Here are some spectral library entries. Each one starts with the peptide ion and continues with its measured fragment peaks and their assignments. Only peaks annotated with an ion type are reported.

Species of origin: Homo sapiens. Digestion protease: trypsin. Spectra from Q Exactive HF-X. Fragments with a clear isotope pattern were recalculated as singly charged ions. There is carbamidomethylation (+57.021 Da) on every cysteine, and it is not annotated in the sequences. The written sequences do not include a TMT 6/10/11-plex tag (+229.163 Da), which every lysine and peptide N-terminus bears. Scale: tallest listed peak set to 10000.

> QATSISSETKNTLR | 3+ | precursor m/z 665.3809
[101.07, 666] (imm. Q)
[102.06, 1149] (imm. E)
[112.09, 942] (imm. R-NH3)
[158.09, 1422] (y1-NH3)
[175.12, 8896] (y1)
[230.17, 10000] (cleaved tag)
[330.23, 1487] (a1)
[358.23, 3347] (b1)
[429.27, 1508] (b2)
[530.32, 1113] (b3)
[599.34, 1467] (b4-H2O)
[617.35, 2615] (b4)
[730.43, 894] (b5)
[817.47, 649] (b6)
[961.60, 2030] (y6)
[1264.71, 1339] (y9)
[1565.88, 1265] (y12)
[1605.89, 986] (b11)
[1706.94, 671] (b12)
Est. probability: 99%